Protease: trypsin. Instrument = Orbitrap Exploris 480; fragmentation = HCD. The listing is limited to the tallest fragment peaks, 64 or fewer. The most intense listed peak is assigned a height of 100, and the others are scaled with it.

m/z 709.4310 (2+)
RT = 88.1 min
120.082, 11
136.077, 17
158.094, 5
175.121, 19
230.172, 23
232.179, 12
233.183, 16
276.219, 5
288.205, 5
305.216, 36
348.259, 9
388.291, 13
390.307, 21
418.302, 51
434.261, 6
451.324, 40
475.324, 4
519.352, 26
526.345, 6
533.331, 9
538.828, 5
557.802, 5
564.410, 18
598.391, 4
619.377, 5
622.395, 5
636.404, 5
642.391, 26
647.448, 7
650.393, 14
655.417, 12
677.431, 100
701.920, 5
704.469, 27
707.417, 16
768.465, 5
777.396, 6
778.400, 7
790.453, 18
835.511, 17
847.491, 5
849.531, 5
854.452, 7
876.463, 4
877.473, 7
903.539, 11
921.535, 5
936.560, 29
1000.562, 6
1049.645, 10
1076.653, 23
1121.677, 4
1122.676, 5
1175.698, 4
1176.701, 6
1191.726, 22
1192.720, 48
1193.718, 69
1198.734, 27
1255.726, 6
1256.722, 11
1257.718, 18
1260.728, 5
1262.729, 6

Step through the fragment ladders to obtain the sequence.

The precursor, m/z 709.4310 with charge state 2+, has neutral mass 1416.847 Da.

In the y series, reading runs from the C-terminus and begins at water plus a proton (19.018):
y1 451.324: +432.306 = K(+304.21)
y2 564.410: +113.086 = L/I
y4 768.465: +204.055 = a gap that may be C + T, or G + M(+15.99) (this step gives no order)
y6 1000.562: +232.097 = a gap that may be M + T (this step gives no order)
What is left from the last y ion to MH+: 417.29 = L/I with the terminal +304.21

Reading the b ions from the N-terminus, with a proton (1.007) as the start:
b1 418.302: +417.295 = L/I with the terminal +304.21
b2 519.352: +101.050 = T
b3 650.393: +131.041 = M
b4 707.417: +57.024 = G
b5 854.452: +147.035 = M(+15.99)
From the last b ion up to MH+ less water: 545.39 = a gap that may be K(+304.21) + L/I (this step gives no order)

Match = (+304.21)-LTMGM(+15.99)LK(+304.21), mass (calc.) = 1416.833 Da. The mass differences alone cannot distinguish L from I.

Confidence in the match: 0.99
Peak identities: {"p-CH4SO^2": 677.431, "b1": 418.302, "y1": 451.324, "cleaved tag": 305.216, "y6-CH4SO": 936.560, "y4-CH4SO": 704.469, "b2": 519.352, "a1": 390.307, "b5-CH4SO": 790.453, "y2": 564.410, "y5-CH4SO": 835.511, "b4": 707.417, "b3": 650.393, "b6-CH4SO": 903.539, "y3-CH4SO": 647.448, "b5": 854.452, "y6": 1000.562, "a3": 622.395, "y4": 768.465}